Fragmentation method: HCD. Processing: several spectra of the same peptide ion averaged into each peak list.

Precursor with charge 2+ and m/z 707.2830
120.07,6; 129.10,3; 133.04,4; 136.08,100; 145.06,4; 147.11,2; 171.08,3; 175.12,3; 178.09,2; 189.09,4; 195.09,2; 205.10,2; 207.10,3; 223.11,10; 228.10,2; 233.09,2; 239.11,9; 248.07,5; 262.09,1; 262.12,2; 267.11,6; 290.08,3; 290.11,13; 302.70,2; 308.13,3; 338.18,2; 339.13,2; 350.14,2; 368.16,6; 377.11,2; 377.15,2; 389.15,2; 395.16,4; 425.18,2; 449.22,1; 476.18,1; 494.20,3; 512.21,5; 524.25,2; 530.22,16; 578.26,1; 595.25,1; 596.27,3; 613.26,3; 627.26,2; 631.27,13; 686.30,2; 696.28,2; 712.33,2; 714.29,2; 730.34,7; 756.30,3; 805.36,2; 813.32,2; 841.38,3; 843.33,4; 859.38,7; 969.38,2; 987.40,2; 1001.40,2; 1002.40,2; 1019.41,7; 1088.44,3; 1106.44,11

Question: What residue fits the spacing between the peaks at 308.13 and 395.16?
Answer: A residue mass of 87.03, that of serine (S), matches the observed gap of 87.03.

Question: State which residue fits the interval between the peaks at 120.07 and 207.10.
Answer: With a residue mass of 87.03, serine (S) matches the gap of 87.03.

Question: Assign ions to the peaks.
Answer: 136.08 imm. Y | 530.22 y5 | 290.11 b3-H2O | 631.27 y6 | 1106.44 y10 | 239.11 internal-TH | 730.34 y7 | 859.38 y8 | 1019.41 y9 | 267.11 internal-HE | 120.07 y1 | 368.16 internal-THE | 248.07 internal-SC[+57.0215] | 512.21 y5-H2O | 145.06 b2 | 133.04 imm. C(cam) | 189.09 y2-H2O | 395.16 b4 | 1088.44 y10-H2O | 290.08 internal-C[+57.0215]E | 841.38 y8-H2O | 207.10 y2 | 308.13 b3 | 613.26 y6-H2O | 338.18 internal-VTH | 712.33 y7-H2O | 377.11 internal-SC[+57.0215]E | 389.15 internal-C[+57.0215]EV | 425.18 internal-THEG | 1002.40 y9-H2O M+1 | 1001.40 y9-H2O | 476.18 internal-SC[+57.0215]EV | 262.09 internal-C[+57.0215]E-CO

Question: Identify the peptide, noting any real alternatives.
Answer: GSYSC[+57.0215]EVTHEGST, 99%

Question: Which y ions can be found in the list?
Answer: y1, y2, y5, y6, y7, y8, y9 and y10.

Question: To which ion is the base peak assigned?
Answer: The peak at m/z 136.08 is the ion imm. Y, which here means the immonium ion of tyrosine.

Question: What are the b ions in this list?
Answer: b2, b3 and b4.